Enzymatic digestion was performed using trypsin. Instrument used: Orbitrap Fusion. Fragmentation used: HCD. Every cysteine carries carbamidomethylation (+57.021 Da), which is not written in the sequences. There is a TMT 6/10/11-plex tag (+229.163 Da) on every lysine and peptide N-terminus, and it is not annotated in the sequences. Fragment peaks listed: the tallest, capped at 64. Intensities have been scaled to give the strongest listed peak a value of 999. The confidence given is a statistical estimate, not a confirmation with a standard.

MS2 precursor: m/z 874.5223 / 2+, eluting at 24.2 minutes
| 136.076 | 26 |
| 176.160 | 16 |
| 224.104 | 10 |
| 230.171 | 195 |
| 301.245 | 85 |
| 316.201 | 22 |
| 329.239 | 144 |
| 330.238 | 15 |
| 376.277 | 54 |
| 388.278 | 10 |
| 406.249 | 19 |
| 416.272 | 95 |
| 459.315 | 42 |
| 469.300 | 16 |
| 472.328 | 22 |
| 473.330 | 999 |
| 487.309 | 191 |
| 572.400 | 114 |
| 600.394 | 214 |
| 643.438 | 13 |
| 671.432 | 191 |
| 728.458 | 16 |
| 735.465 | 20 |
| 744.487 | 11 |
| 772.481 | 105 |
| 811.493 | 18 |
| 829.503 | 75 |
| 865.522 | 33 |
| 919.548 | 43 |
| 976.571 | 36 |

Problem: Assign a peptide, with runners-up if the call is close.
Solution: VSALATGPSYVPK
Probability correct: 0.99

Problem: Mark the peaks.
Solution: 376.277: y1+ | 473.330: y2+ | 572.400: y3+ | 735.465: y4+ | 919.548: y6+ | 976.571: y7+ | 329.239: b1+ | 416.272: b2+ | 487.309: b3+ | 600.394: b4+ | 671.432: b5+ | 772.481: b6+ | 829.503: b7+ | 469.300: b3-H2O+ | 811.493: b7-H2O+ | 301.245: a1+ | 388.278: a2+ | 459.315: a3+ | 643.438: a5+ | 744.487: a6+ | 865.522: p-H2O++ | 136.076: imm. Y | 230.171: whole tag